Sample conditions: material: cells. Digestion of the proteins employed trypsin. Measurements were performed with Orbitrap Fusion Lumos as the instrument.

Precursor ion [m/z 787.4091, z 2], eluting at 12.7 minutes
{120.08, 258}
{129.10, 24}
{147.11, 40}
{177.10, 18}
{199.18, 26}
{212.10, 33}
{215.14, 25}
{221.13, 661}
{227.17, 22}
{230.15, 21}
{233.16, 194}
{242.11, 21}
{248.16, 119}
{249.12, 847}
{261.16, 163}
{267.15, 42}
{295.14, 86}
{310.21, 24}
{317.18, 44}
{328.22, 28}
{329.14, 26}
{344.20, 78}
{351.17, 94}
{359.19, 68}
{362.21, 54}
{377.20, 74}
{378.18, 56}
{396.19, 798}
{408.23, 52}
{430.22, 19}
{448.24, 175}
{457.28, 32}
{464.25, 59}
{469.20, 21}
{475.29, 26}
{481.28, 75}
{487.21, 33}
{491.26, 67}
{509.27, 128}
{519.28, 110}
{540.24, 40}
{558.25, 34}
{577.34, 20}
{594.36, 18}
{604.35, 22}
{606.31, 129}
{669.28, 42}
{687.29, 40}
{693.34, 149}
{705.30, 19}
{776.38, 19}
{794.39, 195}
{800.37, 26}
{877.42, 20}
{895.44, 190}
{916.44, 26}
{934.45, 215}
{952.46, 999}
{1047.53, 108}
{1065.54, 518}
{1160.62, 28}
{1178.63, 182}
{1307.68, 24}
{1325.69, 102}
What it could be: {"TFFLLGTTSSAAETK": 0.99}
Formula: C71H112N16O24; Precursor mass error: +0.1 ppm; Cleavages seen: 13 of 14
Fragment annotation: imm. F (120.08), y1-H2O (129.10), y1 (147.11), int LL-CO (199.18), a2 (221.13), int LL (227.17), y2-H2O (230.15), int FL-CO (233.16), y2 (248.16), b2 (249.12), int FL (261.16), int FF-CO (267.15), int FF (295.14), y3-H2O (359.19), y3 (377.20), b3-H2O (378.18), b3 (396.19), int FFL (408.23), y4 (448.24), a4 (481.28), b4-H2O (491.26), b4 (509.27), y5 (519.28), b5-H2O (604.35), y6 (606.31), y7 (693.34), y8-H2O (776.38), y8 (794.39), y9-H2O (877.42), y9 (895.44), y10-H2O (934.45), y10 (952.46), y11-H2O (1047.53), y11 (1065.54), y12-H2O (1160.62), y12 (1178.63), y13-H2O (1307.68), y13 (1325.69)